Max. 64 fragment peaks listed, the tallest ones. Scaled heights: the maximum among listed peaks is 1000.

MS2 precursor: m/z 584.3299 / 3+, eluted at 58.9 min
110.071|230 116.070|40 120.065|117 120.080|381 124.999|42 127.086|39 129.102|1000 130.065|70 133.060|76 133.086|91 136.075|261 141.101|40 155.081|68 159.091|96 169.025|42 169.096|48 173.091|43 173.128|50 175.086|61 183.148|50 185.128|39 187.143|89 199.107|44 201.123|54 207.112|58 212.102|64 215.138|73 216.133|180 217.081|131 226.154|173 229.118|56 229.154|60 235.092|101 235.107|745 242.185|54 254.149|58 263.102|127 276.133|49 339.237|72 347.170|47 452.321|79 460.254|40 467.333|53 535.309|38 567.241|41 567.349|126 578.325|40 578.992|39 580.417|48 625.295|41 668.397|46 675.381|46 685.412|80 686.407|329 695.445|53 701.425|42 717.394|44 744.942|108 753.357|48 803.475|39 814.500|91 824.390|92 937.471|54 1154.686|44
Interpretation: DFSKFQALKPKLLDT
Confidence: 0.99
Formula: C82H131N19O23; Calculated monoisotopic mass: 1749.9665 Da; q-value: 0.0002; Protein match: EH domain-containing protein 1 (EHD1, Q9H4M9); Protein positions: 367-381; Organism: Homo sapiens; Neutral mass: 1749.968 Da; Stretches of unproven order: D1-F2, K4-F5, P10-L13
Ion assignments: 120.065 (y1), 235.092 (y2), 686.407 (y6), 814.500 (y7), 701.425 (y12 2+), 744.942 (y13 2+), 263.102 (b2), 625.295 (b5), 753.357 (b6), 824.390 (b7), 937.471 (b8), 217.081 (y2-H2O), 668.397 (y6-H2O), 235.107 (a2), 578.325 (precursor-H2O 3+), 339.237 (internal LKP), 347.170 (internal FQA), 452.321 (internal PKLL), 460.254 (internal FQAL), 467.333 (internal LKPK), 567.349 (internal PKLLD), 120.080 (F immonium)

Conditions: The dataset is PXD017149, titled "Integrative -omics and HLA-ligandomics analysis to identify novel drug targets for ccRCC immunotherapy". organism=Homo sapiens. Conditions of this sample: material: tumor tissue; clinical group: clear cell renal cell carcinoma; extract: HLA class II peptides (Tü39 and L243 immunoprecipitation). Digestion enzyme: none used. Instrument: LTQ Orbitrap (fragmentation by HCD).